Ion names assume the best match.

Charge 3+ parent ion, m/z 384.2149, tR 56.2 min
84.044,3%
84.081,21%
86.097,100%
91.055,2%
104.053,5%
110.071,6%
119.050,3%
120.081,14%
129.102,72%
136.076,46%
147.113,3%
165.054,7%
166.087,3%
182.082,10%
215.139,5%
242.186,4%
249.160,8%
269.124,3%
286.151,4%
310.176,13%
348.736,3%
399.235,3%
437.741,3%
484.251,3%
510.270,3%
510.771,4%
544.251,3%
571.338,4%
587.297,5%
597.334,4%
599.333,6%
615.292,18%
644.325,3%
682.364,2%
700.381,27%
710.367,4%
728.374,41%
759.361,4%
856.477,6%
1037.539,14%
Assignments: 182.082 y1 +Y, 310.176 y2 +K, 1037.539 y8, 399.235 b3 +LER, 597.334 b5 +PT, 728.374 b6 +M, 510.270 y8-H2O²⁺, 710.367 b6-H2O, 215.139 a2, 700.381 a6, 242.186 int IK, 286.151 int ER, 484.251 int ERPT, 84.044 imm E-H2O, 84.081 imm K-NH3, 86.097 imm L/I, 104.053 imm M, 136.076 imm Y
Ranked matches: {"LERPTMIKY": "99%"}
PTMs: none
Calculated monoisotopic mass: 1149.6216 Da
Bonds covered: 6 of 8
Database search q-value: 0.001
Protein: Phenylalanine--tRNA ligase alpha subunit (FARSA, Q9Y285)
Position in protein: 461-469

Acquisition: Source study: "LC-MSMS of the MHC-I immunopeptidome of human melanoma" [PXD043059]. The sample was sourced from Homo sapiens. Experimental condition: extract: MHC class I immunoprecipitated peptides. No protease was used to prepare these peptides. Which instrument? orbitrap.